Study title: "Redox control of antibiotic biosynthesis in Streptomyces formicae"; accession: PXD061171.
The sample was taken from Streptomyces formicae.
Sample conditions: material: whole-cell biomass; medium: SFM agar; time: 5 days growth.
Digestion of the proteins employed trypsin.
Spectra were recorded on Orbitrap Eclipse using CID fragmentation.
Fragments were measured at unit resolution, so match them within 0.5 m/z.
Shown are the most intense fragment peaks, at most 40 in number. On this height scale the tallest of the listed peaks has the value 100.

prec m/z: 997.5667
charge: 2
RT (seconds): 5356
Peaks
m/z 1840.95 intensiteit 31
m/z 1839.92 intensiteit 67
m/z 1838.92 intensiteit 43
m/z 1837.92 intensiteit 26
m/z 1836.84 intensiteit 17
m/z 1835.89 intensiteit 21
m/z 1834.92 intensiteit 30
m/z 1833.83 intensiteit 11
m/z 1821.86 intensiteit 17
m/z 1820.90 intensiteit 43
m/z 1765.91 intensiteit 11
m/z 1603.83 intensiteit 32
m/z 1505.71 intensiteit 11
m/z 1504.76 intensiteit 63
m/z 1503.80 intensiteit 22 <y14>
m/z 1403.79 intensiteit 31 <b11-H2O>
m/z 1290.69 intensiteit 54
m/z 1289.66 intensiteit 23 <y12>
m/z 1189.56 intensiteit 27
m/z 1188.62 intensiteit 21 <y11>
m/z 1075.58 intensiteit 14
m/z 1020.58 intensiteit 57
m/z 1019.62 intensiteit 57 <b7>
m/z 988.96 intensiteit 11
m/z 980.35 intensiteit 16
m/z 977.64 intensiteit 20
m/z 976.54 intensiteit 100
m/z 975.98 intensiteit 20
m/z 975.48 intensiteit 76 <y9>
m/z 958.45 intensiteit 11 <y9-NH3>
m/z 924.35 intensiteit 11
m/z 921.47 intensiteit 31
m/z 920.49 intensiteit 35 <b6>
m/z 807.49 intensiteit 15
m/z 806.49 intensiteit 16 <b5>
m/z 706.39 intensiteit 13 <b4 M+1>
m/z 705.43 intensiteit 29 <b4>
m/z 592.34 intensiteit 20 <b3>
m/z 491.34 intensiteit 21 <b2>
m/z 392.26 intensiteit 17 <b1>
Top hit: [TMTpro]-SVTLTNVPAFSVALDR
Match confidence: 0.99
Monoisotopic mass: 1993.1169 Da | Mass error: +1.0 ppm | Intensity explained: 33% | Cleavages seen: 7 of 15 | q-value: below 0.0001 | Source protein: 4-hydroxyproline epimerase (KY5_6953c, A0A291QJT1) | Species: Streptomyces formicae | Residues whose order the peaks leave open: P8-R16